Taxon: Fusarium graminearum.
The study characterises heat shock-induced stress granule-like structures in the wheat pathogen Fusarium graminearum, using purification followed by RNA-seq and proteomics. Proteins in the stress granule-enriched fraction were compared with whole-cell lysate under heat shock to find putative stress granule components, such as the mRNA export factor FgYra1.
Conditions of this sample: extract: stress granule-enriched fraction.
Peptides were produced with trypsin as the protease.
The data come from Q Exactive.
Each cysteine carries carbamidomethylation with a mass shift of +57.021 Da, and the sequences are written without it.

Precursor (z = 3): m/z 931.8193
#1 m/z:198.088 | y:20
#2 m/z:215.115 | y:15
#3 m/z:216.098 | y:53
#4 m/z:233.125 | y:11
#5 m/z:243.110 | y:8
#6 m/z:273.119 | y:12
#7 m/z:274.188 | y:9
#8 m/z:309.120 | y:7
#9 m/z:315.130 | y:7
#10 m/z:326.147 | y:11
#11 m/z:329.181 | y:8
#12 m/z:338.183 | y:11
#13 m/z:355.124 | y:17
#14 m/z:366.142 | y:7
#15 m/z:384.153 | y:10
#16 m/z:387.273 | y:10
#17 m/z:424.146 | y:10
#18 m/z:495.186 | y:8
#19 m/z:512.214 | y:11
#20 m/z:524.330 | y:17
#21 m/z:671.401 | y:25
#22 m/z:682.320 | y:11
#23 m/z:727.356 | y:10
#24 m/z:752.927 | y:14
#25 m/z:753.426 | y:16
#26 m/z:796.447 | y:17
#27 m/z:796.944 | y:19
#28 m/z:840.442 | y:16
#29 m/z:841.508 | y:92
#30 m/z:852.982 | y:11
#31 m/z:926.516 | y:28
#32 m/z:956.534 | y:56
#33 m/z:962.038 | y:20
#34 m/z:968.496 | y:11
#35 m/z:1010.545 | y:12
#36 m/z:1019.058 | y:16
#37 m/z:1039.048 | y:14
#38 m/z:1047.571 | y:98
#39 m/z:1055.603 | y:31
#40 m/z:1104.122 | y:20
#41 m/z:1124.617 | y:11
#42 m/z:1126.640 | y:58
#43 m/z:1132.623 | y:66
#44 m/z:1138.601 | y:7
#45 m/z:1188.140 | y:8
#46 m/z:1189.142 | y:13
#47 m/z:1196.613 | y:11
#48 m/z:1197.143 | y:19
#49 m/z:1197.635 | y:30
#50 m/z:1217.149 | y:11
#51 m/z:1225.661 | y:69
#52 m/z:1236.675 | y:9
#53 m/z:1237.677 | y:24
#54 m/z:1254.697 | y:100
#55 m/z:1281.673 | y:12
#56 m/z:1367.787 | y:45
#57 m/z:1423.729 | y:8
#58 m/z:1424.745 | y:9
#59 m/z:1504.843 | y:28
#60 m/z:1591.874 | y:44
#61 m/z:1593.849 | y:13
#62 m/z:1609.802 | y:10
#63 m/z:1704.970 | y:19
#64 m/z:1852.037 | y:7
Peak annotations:
y(2) 274.188
y(3) 387.273
y(4) 524.330
y(5) 671.401
y(7) 841.508
y(8) 956.534
y(9) 1055.603
y(10) 1126.640
y(11) 1254.697
y(12) 1367.787
y(13) 1504.843
y(13)++ 752.927
y(14) 1591.874
y(14)++ 796.447
y(15) 1704.970
y(15)++ 852.982
y(16) 1852.037
y(16)++ 926.516
y(17)++ 962.038
y(18)++ 1019.058
y(19)++ 1047.571
y(20)++ 1104.122
y(21)++ 1132.623
y(22)++ 1197.143
y(23)++ 1225.661
b(3) 216.098
y(11)-NH3 1237.677
y(18)-NH3++ 1010.545
y(19)-NH3++ 1039.048
y(22)-H2O++ 1188.140
y(23)-NH3++ 1217.149
b(3)-H2O 198.088
b(4)-H2O 326.147
b(5)-NH3 384.153
b(6)-H2O 512.214
b(8)-H2O 682.320
int(GNA) 243.110
int(SQG) 273.119
int(QGE) 315.130
int(LSH) 338.183
y(13)++ M+1 753.426
y(14)++ M+1 796.944
y(22)++ M+1 1197.635
Peptide: GASQGEGLGNAFLSHIQAVDGIFHIVR
ID confidence: 99%
Mods: none
Elemental formula: C124H193N37O37
Precursor error: +0.1 ppm
Explained intensity: 84%
Cleavages seen: 22 of 26
Precursor neutral mass: 2792.436 Da
Order taken from the database: G1-S3, G21-I22, V26-R27